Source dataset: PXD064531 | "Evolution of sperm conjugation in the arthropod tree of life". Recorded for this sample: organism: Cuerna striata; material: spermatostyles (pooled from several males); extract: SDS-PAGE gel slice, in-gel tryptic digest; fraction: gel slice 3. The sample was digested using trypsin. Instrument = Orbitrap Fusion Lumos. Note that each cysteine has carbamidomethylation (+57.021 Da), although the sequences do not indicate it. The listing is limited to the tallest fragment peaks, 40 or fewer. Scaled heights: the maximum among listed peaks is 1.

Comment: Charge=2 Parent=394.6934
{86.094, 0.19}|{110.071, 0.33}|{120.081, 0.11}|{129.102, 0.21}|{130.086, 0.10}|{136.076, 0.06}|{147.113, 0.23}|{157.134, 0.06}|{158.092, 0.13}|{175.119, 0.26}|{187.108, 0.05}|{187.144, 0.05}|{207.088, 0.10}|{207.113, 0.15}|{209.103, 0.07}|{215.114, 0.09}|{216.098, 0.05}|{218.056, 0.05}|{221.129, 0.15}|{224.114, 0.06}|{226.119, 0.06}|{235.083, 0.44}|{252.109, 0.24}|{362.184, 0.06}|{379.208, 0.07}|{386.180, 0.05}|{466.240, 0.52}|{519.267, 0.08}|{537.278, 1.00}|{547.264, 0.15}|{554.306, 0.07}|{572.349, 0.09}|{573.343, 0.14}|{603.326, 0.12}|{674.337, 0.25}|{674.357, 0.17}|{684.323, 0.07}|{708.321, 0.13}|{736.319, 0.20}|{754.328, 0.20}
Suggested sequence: NHASFGR
Confidence: 99%
PTMs: none | Chemical formula: C33H49N13O10 | Monoisotopic mass: 787.3725 Da | Precursor error: -0.4 ppm | Intensity explained: 57% | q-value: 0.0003 | Cleavage: one end was not made by the enzyme
Annotation: 175.119 (y1+); 379.208 (y3+); 466.240 (y4+); 537.278 (y5+); 674.337 (y6+); 252.109 (b2+); 158.092 (y1-NH3+); 215.114 (y2-NH3+); 362.184 (y3-NH3+); 519.267 (y5-H2O+); 235.083 (b2-NH3+); 224.114 (a2+); 386.180 (p-NH3++); 209.103 (internal HA); 110.071 (immonium H); 120.081 (immonium F)